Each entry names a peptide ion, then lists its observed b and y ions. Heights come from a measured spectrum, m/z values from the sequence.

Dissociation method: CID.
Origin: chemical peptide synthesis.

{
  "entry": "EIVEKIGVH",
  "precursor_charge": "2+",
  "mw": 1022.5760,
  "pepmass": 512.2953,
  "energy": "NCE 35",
  "peaks": [[156.077, 225, "y1"], [213.129, 9, "y4++"], [243.134, 219, "b2"], [255.145, 33, "y2"], [277.176, 9, "y5++"], [312.167, 175, "y3"], [341.698, 95, "y6++"], [342.202, 95, "b3"], [356.716, 1, "b6++"], [391.232, 692, "y7++"], [425.251, 237, "y4"], [447.774, 235, "y8++"], [471.245, 77, "b4"], [553.346, 353, "y5"], [599.340, 33, "b5"], [682.388, 569, "y6"], [712.424, 99, "b6"], [769.445, 26, "b7"], [781.457, 999, "y7"], [868.514, 249, "b8"], [894.541, 1, "y8"]]
}

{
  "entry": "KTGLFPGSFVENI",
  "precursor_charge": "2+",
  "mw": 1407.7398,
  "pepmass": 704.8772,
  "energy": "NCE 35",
  "peaks": [[230.150, 8, "b2"], [246.145, 64, "y2"], [287.171, 2, "b3"], [351.203, 1, "b7++"], [375.187, 47, "y3"], [394.719, 1, "b8++"], [400.255, 160, "b4"], [468.253, 12, "b9++"], [474.256, 39, "y4"], [517.787, 17, "b10++"], [547.324, 999, "b5"], [582.308, 38, "b11++"], [621.324, 62, "y5"], [639.330, 425, "b12++"], [644.377, 44, "b6"], [701.398, 1, "b7"], [708.356, 1, "y6"], [765.378, 32, "y7"], [788.430, 66, "b8"], [862.430, 949, "y8"], [935.499, 107, "b9"], [1009.499, 182, "y9"], [1034.567, 263, "b10"], [1122.583, 5, "y10"], [1163.609, 274, "b11"], [1179.604, 18, "y11"], [1277.652, 9, "b12"], [1280.652, 3, "y12"]]
}

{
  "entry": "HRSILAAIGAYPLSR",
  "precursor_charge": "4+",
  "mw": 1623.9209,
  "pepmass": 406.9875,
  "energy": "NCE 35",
  "peaks": [[165.433, 1, "b4+++"], [175.119, 8, "y1"], [188.121, 1, "y3++"], [191.103, 1, "b3++"], [203.127, 4, "b5+++"], [236.648, 884, "y4++"], [247.645, 1, "b4++"], [250.485, 2, "b7+++"], [262.151, 56, "y2"], [288.180, 4, "b8+++"], [294.167, 6, "b2"], [304.187, 3, "b5++"], [307.187, 14, "b9+++"], [318.179, 132, "y5++"], [330.866, 89, "b10+++"], [339.706, 3, "b6++"], [353.698, 10, "y6++"], [375.224, 100, "b7++"], [375.235, 100, "y3"], [381.199, 2, "b3"], [382.208, 17, "y7++"], [417.572, 62, "b12+++"], [431.767, 32, "b8++"], [438.751, 1, "y8++"], [455.266, 22, "b13+++"], [460.277, 143, "b9++"], [472.288, 991, "y4"], [474.269, 54, "y9++"], [484.277, 15, "b14+++"], [494.283, 5, "b4"], [495.796, 37, "b10++"], [566.330, 1, "y11++"], [577.327, 999, "b11++"], [607.367, 1, "b5"], [625.854, 2, "b12++"], [635.351, 39, "y5"], [666.388, 4, "y13++"], [678.405, 1, "b6"], [682.396, 2, "b13++"], [706.388, 1, "y6"], [725.912, 1, "b14++"], [749.442, 3, "b7"], [763.410, 3, "y7"], [862.526, 1, "b8"], [919.547, 1, "b9"], [990.584, 3, "b10"]]
}

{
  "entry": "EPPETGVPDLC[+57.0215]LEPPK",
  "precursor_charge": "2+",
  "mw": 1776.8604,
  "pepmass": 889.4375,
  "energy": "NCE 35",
  "peaks": [[324.155, 2, "b3"], [341.218, 95, "y3"], [453.198, 1, "b4"], [470.261, 10, "y4"], [486.247, 3, "y8++"], [534.773, 3, "y9++"], [554.246, 4, "b5"], [583.345, 6, "y5"], [584.308, 1, "y10++"], [611.267, 6, "b6"], [663.342, 6, "y12++"], [710.336, 84, "b7"], [743.376, 33, "y6"], [776.390, 103, "y14++"], [807.388, 2, "b8"], [824.916, 21, "y15++"], [856.460, 33, "y7"], [922.415, 5, "b9"], [971.487, 8, "y8"], [1035.499, 2, "b10"], [1068.539, 999, "y9"], [1167.608, 27, "y10"], [1195.530, 1, "b11"], [1224.629, 132, "y11"], [1308.614, 4, "b12"], [1325.677, 37, "y12"], [1437.657, 27, "b13"], [1454.720, 3, "y13"], [1534.709, 1, "b14"], [1551.772, 16, "y14"], [1631.762, 1, "b15"], [1648.825, 1, "y15"]]
}